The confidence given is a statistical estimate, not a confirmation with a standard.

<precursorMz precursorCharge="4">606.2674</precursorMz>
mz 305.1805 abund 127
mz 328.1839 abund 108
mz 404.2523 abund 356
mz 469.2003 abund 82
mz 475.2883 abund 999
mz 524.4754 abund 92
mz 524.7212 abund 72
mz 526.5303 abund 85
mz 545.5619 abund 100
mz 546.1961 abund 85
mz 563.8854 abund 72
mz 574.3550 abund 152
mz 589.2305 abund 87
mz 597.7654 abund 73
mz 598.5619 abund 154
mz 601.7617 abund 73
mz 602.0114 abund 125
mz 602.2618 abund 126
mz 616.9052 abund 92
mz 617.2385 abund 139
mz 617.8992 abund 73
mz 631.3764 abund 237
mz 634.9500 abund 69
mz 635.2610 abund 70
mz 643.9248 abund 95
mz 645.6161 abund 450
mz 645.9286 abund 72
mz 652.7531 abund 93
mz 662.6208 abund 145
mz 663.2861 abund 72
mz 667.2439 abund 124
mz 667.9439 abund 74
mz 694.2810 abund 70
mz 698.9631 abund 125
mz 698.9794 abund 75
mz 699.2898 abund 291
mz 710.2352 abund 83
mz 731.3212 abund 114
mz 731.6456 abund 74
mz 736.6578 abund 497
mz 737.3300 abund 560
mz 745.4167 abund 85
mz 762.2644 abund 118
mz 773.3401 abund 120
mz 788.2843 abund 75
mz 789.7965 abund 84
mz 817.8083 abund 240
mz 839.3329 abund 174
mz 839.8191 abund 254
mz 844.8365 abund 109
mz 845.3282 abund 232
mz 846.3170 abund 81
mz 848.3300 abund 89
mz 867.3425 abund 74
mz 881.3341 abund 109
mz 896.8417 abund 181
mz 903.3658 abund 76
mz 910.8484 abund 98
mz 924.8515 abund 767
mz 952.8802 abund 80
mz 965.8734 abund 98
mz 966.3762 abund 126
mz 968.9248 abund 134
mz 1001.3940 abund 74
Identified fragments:
m/z 305.1805: y3
m/z 404.2523: y4
m/z 475.2883: y5
m/z 574.3550: y6
m/z 631.3764: y7
m/z 745.4167: y8
m/z 645.6161: y19+++
m/z 698.9631: y20+++
m/z 524.4754: y20++++
m/z 736.6578: y21+++
m/z 328.1839: b3
m/z 839.3329: b15++
m/z 924.8515: b17++
m/z 965.8734: b18-NH3++
m/z 1001.3940: b19-NH3++
m/z 601.7617: precursor-H2O++++
m/z 602.0114: precursor-NH3++++
m/z 524.7212: y20++++ isotope
m/z 602.2618: precursor-NH3++++ isotope
m/z 966.3762: b18-NH3++ isotope
Best candidate: DVLC[Carbamidomethyl]TESGWPHAGDNNGVAVASK + a calcium ion in place of two protons (+37.947 Da) (site open) 40%
Measured neutral mass: 2421.040 Da

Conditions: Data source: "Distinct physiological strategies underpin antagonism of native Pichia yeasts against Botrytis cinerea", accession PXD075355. Species listed for the study: Pichia kudriavzevii and Pichia kluyveri. Sample details: material: cells from culture; treatment: mono-culture. Enzymatic digestion was performed using trypsin. The spectra were recorded on timsTOF Pro.